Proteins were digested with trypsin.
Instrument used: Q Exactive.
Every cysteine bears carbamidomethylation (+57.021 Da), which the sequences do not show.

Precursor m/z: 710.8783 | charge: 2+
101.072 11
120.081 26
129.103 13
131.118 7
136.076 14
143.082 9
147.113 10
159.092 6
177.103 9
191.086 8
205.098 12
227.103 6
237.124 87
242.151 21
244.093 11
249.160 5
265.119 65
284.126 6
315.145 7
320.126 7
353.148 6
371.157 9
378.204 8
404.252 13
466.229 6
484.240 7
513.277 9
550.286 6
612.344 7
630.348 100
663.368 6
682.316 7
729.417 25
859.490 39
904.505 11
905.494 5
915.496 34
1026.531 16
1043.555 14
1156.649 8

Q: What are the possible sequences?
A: TYIQWVPEGSIK [confident]

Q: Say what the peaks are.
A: Imm-Q 101.072 | y1-H2O 129.103 | Imm-Y 136.076 | y1 147.113 | Imm-W 159.092 | internal PE 227.103 | a2 237.124 | internal IQ 242.151 | b2 265.119 | internal PEG 284.126 | internal QW 315.145 | internal PEGS 371.157 | b3 378.204 | y4 404.252 | internal PEGSI 484.240 | y9-H2O++ 513.277 | y6 630.348 | y7 729.417 | y8 915.496 | y9-NH3 1026.531 | y9 1043.555 | y10 1156.649

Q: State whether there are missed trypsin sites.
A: No site was missed.

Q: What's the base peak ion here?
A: The annotation at m/z 630.348 is y6, which stands for the last 6 residues (PEGSIK), charge 1+.

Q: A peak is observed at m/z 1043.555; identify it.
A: At m/z 1043.555 the ion is y9, which denotes the last 9 residues (QWVPEGSIK), charge 1+.